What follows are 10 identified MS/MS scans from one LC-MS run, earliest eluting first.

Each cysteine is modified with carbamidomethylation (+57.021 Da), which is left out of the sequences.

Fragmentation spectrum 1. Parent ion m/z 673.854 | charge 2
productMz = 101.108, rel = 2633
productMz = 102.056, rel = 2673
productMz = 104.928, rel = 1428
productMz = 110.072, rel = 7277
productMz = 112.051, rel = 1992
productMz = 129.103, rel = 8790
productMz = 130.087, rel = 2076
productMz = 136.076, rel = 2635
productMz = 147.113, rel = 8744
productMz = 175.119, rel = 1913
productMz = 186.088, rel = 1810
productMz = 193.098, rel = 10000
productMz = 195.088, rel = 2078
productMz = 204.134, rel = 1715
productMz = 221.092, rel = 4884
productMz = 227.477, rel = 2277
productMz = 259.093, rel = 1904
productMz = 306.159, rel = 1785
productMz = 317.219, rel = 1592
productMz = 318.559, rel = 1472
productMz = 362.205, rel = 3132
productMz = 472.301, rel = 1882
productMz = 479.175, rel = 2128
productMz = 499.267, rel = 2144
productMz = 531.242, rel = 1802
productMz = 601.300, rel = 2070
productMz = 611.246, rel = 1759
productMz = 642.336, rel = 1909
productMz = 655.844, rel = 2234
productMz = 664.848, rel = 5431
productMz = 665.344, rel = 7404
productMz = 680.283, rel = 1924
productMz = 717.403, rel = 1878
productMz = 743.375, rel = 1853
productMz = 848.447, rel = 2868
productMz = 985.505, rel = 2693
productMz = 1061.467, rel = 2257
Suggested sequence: RVMIQGYHGTGK
How sure: very likely
Assignments:
mz,ion
193.098,GY-CO internal
129.103,y1-H2O
147.113,y1
665.344,prec-NH3 2+
110.072,Imm-H
664.848,prec-H2O 2+
221.092,GY internal
362.205,y4
848.447,b7
985.505,b8
136.076,Imm-Y
101.108,Imm-K
499.267,y5
195.088,HG internal
130.087,y1-NH3
186.088,QG internal
204.134,y2

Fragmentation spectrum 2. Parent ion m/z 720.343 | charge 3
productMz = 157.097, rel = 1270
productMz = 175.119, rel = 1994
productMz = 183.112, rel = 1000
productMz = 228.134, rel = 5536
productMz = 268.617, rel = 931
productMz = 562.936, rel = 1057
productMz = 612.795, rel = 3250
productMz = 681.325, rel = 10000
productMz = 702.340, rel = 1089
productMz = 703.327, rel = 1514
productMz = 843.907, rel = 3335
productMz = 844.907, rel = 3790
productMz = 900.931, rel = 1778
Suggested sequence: GVAMNPIDHPHGGGEGRTSGGR
How sure: very likely
Assignments:
mz,ion
681.325,y14 2+
228.134,b3
843.907,y17 2+
612.795,y13 2+
175.119,y1
900.931,y18 2+
157.097,b2

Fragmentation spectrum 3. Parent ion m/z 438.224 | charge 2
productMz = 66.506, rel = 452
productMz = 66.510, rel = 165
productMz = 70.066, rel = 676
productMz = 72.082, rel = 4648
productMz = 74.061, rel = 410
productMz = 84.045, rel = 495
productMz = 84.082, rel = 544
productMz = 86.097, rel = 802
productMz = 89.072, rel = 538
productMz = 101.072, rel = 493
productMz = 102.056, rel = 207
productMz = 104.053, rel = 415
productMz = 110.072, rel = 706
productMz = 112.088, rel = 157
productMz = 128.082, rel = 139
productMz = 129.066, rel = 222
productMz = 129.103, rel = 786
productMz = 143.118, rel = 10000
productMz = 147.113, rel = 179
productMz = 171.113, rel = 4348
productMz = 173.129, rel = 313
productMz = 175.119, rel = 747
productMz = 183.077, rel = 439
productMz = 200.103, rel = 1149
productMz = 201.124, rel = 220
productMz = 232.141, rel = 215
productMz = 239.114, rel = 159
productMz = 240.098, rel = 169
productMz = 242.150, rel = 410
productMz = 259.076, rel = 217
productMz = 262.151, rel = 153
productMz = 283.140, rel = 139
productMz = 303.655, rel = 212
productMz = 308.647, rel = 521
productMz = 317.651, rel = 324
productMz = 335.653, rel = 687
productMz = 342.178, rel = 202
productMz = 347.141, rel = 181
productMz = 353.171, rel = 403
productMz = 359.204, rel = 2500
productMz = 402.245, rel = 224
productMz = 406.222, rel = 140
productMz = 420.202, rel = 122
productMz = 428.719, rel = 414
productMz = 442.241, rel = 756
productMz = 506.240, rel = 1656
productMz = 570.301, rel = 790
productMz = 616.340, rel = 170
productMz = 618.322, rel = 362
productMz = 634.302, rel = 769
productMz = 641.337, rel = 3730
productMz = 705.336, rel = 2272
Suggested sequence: AVAQM[+15.9949]PSR
How sure: near certain
Assignments:
mz,ion
143.118,a2
72.082,Imm-V
171.113,b2
641.337,y6-CH4SO
359.204,y3
705.336,y6
506.240,y4
200.103,AQ internal
570.301,y5-CH4SO
634.302,y5
442.241,y4-CH4SO
175.119,y1
70.066,Imm-P
308.647,y5-H2O 2+
84.045,Imm-Q-NH3
101.072,Imm-Q
104.053,Imm-M
242.150,b3
353.171,y6 2+
317.651,y5 2+
342.178,y3-NH3
347.141,AQM[+15.9949] internal
112.088,Imm-R-NH3
262.151,y2
406.222,prec-CH4SO 2+

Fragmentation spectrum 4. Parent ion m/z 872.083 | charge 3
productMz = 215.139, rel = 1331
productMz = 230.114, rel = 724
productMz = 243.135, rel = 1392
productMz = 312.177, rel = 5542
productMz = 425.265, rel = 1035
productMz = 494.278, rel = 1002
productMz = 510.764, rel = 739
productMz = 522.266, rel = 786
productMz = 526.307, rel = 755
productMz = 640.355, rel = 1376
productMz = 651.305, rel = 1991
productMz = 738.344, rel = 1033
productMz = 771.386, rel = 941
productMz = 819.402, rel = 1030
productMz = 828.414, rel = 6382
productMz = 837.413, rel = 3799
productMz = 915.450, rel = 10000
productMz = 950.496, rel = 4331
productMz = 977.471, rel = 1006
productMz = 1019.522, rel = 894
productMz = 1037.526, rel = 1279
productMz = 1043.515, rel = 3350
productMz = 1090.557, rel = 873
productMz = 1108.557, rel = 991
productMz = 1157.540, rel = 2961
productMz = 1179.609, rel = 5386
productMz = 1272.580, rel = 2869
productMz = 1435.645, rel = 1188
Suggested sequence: LEAAHESVISAAYDNQSGMNTIHR
How sure: near certain
Assignments:
mz,ion
915.450,y8
828.414,y7
312.177,y2
1179.609,b12
950.496,b9
837.413,b8
1043.515,y9
1157.540,y10
1272.580,y11
651.305,b6
243.135,b2
640.355,y5
215.139,a2
1037.526,b10
1435.645,y12
425.265,y3
738.344,b7
819.402,b8-H2O
1108.557,b11
771.386,y6
1019.522,b10-H2O
1090.557,b11-H2O
522.266,b5
526.307,y4
230.114,SAA internal

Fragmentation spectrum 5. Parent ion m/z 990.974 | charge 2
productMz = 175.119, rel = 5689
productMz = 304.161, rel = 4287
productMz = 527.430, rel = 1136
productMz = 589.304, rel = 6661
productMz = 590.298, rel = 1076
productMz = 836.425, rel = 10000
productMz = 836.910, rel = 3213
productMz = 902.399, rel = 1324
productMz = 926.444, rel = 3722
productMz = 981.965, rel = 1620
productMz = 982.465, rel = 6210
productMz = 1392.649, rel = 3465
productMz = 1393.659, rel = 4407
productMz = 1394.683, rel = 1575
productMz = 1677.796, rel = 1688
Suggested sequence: HGDYSLTQIVYDREER
How sure: very likely
Assignments:
mz,ion
836.425,y13 2+
589.304,y4
982.465,prec-NH3 2+
175.119,y1
1393.659,b12 isotope
304.161,y2
1392.649,b12
1677.796,b14
981.965,prec-H2O 2+
902.399,b8

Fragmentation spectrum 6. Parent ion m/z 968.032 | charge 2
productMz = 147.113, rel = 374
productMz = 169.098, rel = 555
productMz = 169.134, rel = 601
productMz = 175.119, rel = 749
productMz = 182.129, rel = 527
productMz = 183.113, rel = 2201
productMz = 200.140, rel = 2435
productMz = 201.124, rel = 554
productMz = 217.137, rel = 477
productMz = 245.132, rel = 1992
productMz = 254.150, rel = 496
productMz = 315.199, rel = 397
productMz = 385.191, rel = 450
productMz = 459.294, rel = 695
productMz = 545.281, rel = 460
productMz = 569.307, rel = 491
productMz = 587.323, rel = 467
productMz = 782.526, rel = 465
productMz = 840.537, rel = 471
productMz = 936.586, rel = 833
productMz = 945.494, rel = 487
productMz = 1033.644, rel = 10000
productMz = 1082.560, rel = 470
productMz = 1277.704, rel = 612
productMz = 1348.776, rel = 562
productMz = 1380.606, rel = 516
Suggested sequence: IMVTAAAEDPPGPLLAQLK
How sure: very likely
Assignments:
mz,ion
1033.644,y10
183.113,VT-H2O internal
245.132,b2
936.586,y9
459.294,y4
1277.704,y12
201.124,VT internal
569.307,b6-H2O
217.137,a2
587.323,b6
782.526,y7
147.113,y1

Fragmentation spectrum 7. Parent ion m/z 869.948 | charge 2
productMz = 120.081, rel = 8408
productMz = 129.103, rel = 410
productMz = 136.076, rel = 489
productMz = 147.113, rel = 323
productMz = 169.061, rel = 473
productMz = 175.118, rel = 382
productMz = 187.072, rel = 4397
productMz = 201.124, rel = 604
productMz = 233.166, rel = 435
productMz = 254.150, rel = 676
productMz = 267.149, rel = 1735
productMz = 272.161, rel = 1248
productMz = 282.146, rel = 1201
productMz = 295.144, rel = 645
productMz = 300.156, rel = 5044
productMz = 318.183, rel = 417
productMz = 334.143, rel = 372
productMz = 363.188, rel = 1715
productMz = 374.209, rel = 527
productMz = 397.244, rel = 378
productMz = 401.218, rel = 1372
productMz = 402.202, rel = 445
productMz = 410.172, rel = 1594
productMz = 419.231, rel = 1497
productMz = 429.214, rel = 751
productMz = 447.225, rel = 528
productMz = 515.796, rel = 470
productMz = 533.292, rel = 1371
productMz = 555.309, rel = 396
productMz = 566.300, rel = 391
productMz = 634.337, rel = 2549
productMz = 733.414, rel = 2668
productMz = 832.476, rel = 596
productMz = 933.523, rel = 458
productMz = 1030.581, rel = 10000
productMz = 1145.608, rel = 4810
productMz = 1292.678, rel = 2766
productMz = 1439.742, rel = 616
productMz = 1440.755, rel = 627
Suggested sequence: EGLFFDPTVVTGITDK
How sure: near certain
Assignments:
mz,ion
1030.581,y10
120.081,Imm-F
300.156,b3
1145.608,y11
187.072,b2
1292.678,y12
733.414,y7
634.337,y6
267.149,FF-CO internal
363.188,y3
410.172,FFD internal
419.231,a4
533.292,y5
272.161,a3
282.146,b3-H2O
429.214,b4-H2O
295.144,FF internal
1440.755,y13 isotope
1439.742,y13
201.124,TV internal
832.476,y8
447.225,b4
169.061,b2-H2O
515.796,y10 2+
933.523,y9
318.183,GLF internal
129.103,y1-H2O
397.244,PTVV internal
147.113,y1

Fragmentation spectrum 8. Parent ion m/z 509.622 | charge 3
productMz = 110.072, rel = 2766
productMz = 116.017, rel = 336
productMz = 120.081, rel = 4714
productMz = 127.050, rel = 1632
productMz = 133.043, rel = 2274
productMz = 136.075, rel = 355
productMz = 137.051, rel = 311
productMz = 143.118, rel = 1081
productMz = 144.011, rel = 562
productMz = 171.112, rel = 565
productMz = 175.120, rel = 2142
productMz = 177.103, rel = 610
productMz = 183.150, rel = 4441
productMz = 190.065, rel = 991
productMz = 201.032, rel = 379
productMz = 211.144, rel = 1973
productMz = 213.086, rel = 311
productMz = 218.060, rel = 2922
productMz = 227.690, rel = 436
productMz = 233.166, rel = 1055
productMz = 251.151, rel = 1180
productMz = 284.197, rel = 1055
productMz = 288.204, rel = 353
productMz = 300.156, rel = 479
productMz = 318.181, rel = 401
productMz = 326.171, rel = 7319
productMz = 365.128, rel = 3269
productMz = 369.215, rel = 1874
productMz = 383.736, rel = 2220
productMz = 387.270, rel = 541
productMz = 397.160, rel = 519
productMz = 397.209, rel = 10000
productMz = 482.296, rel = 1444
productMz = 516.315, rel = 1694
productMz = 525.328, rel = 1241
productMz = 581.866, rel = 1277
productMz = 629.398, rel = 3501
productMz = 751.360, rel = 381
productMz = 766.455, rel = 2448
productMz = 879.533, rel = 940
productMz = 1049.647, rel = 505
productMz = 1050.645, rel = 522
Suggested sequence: CGFLGLLHLEVIR
How sure: near certain
Assignments:
mz,ion
120.081,Imm-F
629.398,y5
365.128,b3
218.060,b2
110.072,Imm-H
766.455,y6
133.043,a1
383.736,y6 2+
175.120,y1
516.315,y4
581.866,y10 2+
525.328,y9 2+
251.151,LH internal
143.118,LG-CO internal
284.197,LGL internal
190.065,a2
879.533,y7
171.112,LG internal
387.270,y3
1050.645,y9 isotope
1049.647,y9
318.181,GFL internal
288.204,y2

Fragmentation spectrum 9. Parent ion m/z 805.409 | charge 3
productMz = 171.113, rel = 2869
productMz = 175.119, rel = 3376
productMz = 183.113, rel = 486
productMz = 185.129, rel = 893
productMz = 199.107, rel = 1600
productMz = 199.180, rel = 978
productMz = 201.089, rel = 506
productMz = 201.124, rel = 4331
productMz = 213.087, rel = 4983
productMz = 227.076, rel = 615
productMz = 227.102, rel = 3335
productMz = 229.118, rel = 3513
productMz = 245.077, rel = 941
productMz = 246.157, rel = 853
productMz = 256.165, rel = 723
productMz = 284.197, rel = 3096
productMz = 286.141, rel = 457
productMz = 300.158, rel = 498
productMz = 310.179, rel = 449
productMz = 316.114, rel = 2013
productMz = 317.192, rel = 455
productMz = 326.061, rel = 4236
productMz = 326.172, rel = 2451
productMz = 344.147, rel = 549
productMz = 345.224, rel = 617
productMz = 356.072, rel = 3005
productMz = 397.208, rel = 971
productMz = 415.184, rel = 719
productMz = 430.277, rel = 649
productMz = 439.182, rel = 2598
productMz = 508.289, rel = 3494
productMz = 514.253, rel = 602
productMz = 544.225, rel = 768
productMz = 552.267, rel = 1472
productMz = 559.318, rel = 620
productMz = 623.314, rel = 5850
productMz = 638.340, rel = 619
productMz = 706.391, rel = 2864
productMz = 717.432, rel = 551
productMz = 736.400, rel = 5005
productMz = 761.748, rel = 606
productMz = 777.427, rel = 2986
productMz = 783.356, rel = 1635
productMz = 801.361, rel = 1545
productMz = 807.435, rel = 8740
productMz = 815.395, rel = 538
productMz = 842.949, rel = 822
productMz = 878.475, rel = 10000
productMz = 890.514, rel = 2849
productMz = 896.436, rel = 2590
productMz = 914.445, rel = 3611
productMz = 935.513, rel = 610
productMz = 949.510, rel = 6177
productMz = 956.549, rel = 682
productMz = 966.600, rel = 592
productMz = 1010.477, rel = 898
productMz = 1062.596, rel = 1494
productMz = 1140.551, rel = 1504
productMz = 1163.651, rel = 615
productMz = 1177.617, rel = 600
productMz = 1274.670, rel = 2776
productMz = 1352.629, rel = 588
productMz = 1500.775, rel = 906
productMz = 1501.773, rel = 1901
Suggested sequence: EVVGEEGTLPEPDLAAALDYVAR
How sure: near certain
Assignments:
mz,ion
878.475,y8
807.435,y7
949.510,y9
623.314,y5
736.400,y6
213.087,PD internal
201.124,a2
914.445,b9
229.118,b2
508.289,y4
175.119,y1
227.102,PE internal
171.113,VA internal
1274.670,y12
439.182,PEPD internal
896.436,b9-H2O
326.172,PDL internal
316.114,GEE internal
783.356,b8-H2O
199.107,PE-CO internal
801.361,b8
1140.551,b11
1062.596,y10
552.267,PEPDL internal
397.208,PDLA internal
1500.775,y14
185.129,LA internal
246.157,y2
256.165,VVG internal
415.184,VGEE internal
345.224,y3
514.253,b5
1177.617,y11
1352.629,b13
300.158,DLA internal
286.141,VGE internal
310.179,b3-H2O

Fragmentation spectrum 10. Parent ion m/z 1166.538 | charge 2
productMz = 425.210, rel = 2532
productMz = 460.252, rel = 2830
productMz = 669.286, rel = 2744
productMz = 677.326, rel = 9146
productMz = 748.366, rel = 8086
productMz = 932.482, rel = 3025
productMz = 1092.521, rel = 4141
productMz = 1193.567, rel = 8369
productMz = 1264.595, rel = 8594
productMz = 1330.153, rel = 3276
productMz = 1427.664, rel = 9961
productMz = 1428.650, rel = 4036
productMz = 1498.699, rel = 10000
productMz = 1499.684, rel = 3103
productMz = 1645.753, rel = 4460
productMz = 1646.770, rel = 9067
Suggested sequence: GGVDADTAFAYATCALASWADAK
How sure: very likely
Assignments:
mz,ion
1498.699,y14
1427.664,y13
677.326,y6
1264.595,y12
1193.567,y11
748.366,y7
1645.753,y15
1092.521,y10
932.482,y9
669.286,b8-H2O

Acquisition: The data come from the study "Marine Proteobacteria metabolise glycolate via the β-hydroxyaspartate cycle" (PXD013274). The sample was sourced from Paracoccus denitrificans PD1222. Mid-exponential cells in minimal medium with succinate or glycolate; SDS lysis with heat and sonication, TCEP reduction, iodoacetamide alkylation, SP3 cleanup, trypsin digestion, C18 desalting; LC-MS/MS on Q Exactive. Conditions of this sample: strain: PD1222; material: cells; time: mid-exponential phase; extract: SDS lysate, tryptic peptides (SP3). Enzyme: trypsin. The instrument was Q Exactive.